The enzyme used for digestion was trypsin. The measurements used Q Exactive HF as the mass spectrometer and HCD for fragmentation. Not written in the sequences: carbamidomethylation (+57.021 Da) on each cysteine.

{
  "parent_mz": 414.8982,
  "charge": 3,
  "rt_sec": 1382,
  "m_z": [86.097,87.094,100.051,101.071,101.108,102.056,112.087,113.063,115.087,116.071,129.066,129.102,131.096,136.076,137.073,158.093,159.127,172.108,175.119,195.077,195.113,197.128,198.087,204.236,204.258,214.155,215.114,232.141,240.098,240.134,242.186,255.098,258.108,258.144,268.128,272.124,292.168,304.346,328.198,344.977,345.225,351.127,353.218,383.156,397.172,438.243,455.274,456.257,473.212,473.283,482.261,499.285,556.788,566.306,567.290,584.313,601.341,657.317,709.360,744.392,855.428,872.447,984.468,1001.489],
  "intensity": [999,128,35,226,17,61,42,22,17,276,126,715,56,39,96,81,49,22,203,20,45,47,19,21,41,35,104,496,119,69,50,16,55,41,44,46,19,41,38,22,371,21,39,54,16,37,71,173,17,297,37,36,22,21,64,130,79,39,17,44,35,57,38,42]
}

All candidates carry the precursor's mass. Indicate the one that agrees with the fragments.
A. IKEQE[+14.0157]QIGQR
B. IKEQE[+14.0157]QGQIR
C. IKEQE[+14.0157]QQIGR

Result: C, IKEQE[+14.0157]QQIGR.

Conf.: 90%
Peak annotations:
- imm(L/I), 86.097
- imm(Q), 101.071
- imm(K), 101.108
- imm(E), 102.056
- imm(R-NH3), 112.087
- y1-NH3, 158.093
- y1, 175.119
- y2-NH3, 215.114
- y2, 232.141
- internal EQ-H2O, 240.098
- internal KE-H2O, 240.134
- b2, 242.186
- internal EQ, 258.108
- internal KE, 258.144
- internal QE[+14.0157], 272.124
- y3-NH3, 328.198
- y3, 345.225
- b3-H2O, 353.218
- y4-H2O, 455.274
- y4-NH3, 456.257
- y4, 473.283
- b4-NH3, 482.261
- b4, 499.285
- y9-NH3++, 556.788
- y5-NH3, 584.313
- y5, 601.341
- y6, 744.392
- y7-NH3, 855.428
- y7, 872.447
- y8-NH3, 984.468
- y8, 1001.489